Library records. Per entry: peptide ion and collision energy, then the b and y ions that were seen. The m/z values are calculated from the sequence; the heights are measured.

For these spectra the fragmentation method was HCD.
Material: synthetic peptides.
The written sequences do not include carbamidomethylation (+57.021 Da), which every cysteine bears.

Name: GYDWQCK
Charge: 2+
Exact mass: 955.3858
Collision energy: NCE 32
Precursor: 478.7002
[147.113, 9] = y1
[221.092, 28] = b2
[307.143, 69] = y2
[336.119, 9] = b3
[435.202, 19] = y3
[450.189, 2] = y6++
[621.281, 44] = y4
[736.308, 100] = y5

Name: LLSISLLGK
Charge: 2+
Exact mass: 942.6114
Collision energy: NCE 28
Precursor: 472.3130
[147.113, 11] = y1
[204.134, 7] = y2
[227.175, 25] = b2
[314.207, 9] = b3
[317.218, 8] = y3
[415.771, 1] = y8++
[430.302, 3] = y4
[514.324, 4] = b5
[517.334, 29] = y5
[630.419, 9] = y6
[717.451, 100] = y7
[830.535, 20] = y8

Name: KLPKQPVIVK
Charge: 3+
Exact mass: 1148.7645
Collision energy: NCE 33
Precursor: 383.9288
[147.113, 83] = y1
[234.171, 9] = b4++
[242.186, 17] = b2
[246.181, 69] = y2
[278.197, 29] = y5++
[339.239, 23] = b3
[359.265, 51] = y3
[406.274, 6] = y7++
[454.800, 26] = y8++
[458.334, 26] = y4
[555.386, 100] = y5
[595.393, 3] = b5
[683.445, 11] = y6
[791.514, 3] = b7
[811.540, 11] = y7

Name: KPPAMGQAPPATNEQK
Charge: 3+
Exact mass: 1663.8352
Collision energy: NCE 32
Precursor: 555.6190
[147.113, 7] = y1
[226.155, 6] = b2
[275.171, 6] = y2
[291.657, 2] = b6++
[355.686, 6] = b7++
[391.205, 4] = b8++
[394.201, 22] = y7++
[394.245, 2] = b4
[439.731, 1] = b9++
[442.727, 100] = y8++
[488.258, 1] = b10++
[518.257, 4] = y4
[525.285, 10] = b5
[619.305, 10] = y5
[690.342, 12] = y6
[710.365, 32] = b7
[781.403, 62] = b8
[787.394, 77] = y7
[884.447, 48] = y8
[955.484, 3] = y9

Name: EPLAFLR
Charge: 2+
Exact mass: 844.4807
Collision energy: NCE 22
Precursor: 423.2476
[175.119, 14] = y1
[288.203, 53] = y2
[310.200, 25] = y5++
[358.726, 10] = y6++
[435.271, 100] = y3
[506.309, 75] = y4
[619.393, 52] = y5

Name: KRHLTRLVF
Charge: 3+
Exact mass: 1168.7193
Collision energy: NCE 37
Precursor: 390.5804
[166.086, 100] = y1
[211.635, 11] = b3++
[265.155, 4] = y2
[268.177, 57] = b4++
[285.203, 15] = b2
[374.739, 6] = y6++
[396.751, 91] = b6++
[422.262, 20] = b3
[453.293, 16] = b7++
[521.319, 11] = y8++
[534.340, 15] = y4
[535.346, 15] = b4
[635.388, 66] = y5
[636.394, 30] = b5
[748.472, 27] = y6

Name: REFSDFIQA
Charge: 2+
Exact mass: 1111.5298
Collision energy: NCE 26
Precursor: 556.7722
[218.114, 24] = y2
[331.198, 2] = y3
[391.677, 3] = b6++
[448.219, 4] = b7++
[635.278, 24] = b5
[782.347, 100] = b6
[895.431, 79] = b7
[1023.489, 3] = b8

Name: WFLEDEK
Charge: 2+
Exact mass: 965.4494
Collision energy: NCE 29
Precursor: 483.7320
[147.113, 13] = y1
[276.155, 51] = y2
[334.155, 17] = b2
[391.182, 27] = y3
[447.239, 2] = b3
[520.225, 28] = y4
[633.309, 100] = y5
[780.377, 86] = y6